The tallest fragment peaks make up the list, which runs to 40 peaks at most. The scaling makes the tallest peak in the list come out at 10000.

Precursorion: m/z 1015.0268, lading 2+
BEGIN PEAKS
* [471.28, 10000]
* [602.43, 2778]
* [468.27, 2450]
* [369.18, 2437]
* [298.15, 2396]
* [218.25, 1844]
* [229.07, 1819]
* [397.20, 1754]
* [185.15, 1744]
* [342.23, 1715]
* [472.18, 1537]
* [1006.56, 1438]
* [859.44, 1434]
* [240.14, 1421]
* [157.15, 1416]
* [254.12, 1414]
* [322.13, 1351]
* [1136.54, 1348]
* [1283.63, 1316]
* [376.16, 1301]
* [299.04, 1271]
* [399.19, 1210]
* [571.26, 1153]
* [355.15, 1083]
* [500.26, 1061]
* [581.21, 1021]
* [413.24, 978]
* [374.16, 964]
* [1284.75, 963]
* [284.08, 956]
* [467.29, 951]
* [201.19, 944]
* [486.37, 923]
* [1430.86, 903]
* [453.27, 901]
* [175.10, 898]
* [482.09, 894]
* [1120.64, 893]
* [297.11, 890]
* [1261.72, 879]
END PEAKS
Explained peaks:
201.19 a2 or y2-17
218.25 y2
229.07 b2
342.23 b3
374.16 y4
413.24 b4
453.27 y5-18
471.28 y5
472.18 y5 iso1
500.26 b5
571.26 a6
581.21 b6-18
602.43 y6
859.44 y9
1136.54 y11
1283.63 y12
1284.75 y12 iso1
Peptide candidates:
1) LDLASVFFYNGSIMPGVAK	99%
PTMs: none
Theoretical neutral mass: 2028.0390 Da
Precursor mass error: +0.0 ppm
Backbone bonds with an ion: 11 of 18
Source protein: Dihydroxy-acid dehydratase (ilvD, I7FCR6)
Position in protein: 147-165
Species: Mycolicibacterium smegmatis
Order not fixed by the main ion series: L1-D2, V6-F7, Y9-N10, G11-I13, G16-V17, A18-K19

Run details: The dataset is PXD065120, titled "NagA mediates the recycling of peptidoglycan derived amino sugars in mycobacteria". Origin (species): Mycolicibacterium smegmatis. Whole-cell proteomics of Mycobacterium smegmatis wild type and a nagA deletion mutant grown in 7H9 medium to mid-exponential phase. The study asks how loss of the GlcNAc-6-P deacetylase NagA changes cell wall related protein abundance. Sample conditions: material: whole cells; medium: Middlebrook 7H9; time: mid-exponential phase (OD600 0.8); genotype: nagA deletion mutant. Digestion enzyme: trypsin. Instrument for these spectra: Orbitrap Fusion. MS2 resolution: low (0.5 m/z tolerance).